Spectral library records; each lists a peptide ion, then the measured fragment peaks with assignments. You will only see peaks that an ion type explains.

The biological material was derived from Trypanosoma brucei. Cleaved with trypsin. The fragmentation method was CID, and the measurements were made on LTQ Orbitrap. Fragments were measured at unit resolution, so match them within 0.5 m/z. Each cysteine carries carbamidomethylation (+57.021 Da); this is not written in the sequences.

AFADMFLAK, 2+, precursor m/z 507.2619
191.1:20.3 <a2>
218.1:3.3 <y2>
219.1:20.9 <b2>
290.2:4.9 <b3>
472.1:9.3 <y8²⁺>
478.3:4.1 <y4>
609.3:3.6 <y5>
683.4:3.2 <b6>
724.4:19.4 <y6>
725.5:4.1 <y6+i>
795.4:100.0 <y7>
867.5:4.7 <b8>
868.5:1.8 <b8+i>
Estimated confidence: firm